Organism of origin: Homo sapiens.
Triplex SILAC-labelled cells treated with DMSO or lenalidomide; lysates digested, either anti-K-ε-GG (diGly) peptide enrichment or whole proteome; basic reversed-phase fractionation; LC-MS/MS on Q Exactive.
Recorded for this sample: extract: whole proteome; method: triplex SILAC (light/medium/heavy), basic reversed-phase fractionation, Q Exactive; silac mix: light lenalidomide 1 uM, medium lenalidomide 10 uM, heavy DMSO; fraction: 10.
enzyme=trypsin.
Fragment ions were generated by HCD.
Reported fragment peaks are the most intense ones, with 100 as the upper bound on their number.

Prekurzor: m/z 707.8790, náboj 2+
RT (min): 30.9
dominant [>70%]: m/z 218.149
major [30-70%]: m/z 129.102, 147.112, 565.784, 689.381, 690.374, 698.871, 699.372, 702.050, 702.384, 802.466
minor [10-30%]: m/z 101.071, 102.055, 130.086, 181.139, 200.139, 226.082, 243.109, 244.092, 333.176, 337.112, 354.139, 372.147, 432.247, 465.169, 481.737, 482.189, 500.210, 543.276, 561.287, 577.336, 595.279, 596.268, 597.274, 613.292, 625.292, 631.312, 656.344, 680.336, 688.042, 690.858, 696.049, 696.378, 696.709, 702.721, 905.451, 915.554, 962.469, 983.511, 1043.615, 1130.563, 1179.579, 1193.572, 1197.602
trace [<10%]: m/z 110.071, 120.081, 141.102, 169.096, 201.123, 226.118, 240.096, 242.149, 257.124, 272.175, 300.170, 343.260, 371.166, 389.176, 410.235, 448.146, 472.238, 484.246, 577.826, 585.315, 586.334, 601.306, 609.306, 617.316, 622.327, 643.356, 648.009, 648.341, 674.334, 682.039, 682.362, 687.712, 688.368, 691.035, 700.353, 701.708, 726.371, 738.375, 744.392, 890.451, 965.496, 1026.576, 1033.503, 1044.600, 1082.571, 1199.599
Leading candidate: ENQQLIKEVDAK
Conf.: firm, 99%
Modifications: none | Elemental formula: C60H103N17O22 | Intensity explained: 52% | Cleavages seen: 11 of 11 | Source protein: Transforming acidic coiled-coil-containing protein 3 (TACC3, Q9Y6A5) | Taxon: Homo sapiens | Neutral mass: 1413.743 Da
Ion assignments: y1 +K = 147.112, y2 +A = 218.149, y3 +D = 333.176, y4 +V = 432.247, y5 +E = 561.287, y6 +K = 689.381, y7 +I = 802.466, y8 +L = 915.554, y9 +Q = 1043.615, y10²⁺ +Q = 586.334, y11²⁺ +N = 643.356, b2 +EN = 244.092, b3 +Q = 372.147, b4 +Q = 500.210, b5 +L = 613.292, b6 +I = 726.371, b8 +KE = 983.511, b9 +V = 1082.571, b10 +D = 1197.602, y1-H2O = 129.102, y1-NH3 = 130.086, y2-H2O = 200.139, y2-NH3 = 201.123, y5-H2O = 543.276, y9-NH3 = 1026.576, y10-H2O²⁺ = 577.336, y10-NH3²⁺ = 577.826, b2-H2O = 226.082, b3-H2O = 354.139, b5-H2O = 595.279, b5-NH3 = 596.268, b8-H2O = 965.496, b10-H2O = 1179.579, a1 = 102.055, precursor-H2O²⁺ = 698.871, precursor-NH3²⁺ = 699.372, int QL = 242.149, int NQ = 243.109, int QQ = 257.124, int NQQ = 371.166, int KEVD = 472.238, immonium Q = 101.071